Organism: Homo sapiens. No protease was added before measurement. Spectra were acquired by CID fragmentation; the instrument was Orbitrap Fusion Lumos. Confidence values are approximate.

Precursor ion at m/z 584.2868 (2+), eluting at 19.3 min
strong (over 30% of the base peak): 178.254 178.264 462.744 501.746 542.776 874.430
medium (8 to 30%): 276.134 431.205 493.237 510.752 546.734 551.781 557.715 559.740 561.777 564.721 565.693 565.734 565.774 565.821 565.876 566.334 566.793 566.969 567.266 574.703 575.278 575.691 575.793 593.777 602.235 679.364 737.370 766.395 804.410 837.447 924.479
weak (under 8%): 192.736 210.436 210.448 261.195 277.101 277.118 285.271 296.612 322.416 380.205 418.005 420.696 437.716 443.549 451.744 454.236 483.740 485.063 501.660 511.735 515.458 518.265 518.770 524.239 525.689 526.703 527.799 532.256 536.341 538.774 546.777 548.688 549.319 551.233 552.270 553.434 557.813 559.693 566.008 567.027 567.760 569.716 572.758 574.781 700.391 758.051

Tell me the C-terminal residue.
Phenylalanine, written F.

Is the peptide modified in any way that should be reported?
No, nothing to report.

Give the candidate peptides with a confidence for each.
{"NESHRLHQF": 0.99}

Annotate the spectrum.
ion	m/z
y2-H2O	276.134
y2-NH3	277.118
y3	431.205
b7^2+	437.716
y7-NH3^2+	454.236
y7^2+	462.744
b8-NH3^2+	493.237
b8^2+	501.746
y8-H2O^2+	518.265
y8-H2O^2+ isotope	518.770
parent-H2O^2+	575.278
y5	700.391
b6	737.370
y6	837.447
b7	874.430
y7	924.479

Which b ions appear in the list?
b6, b7 and b8.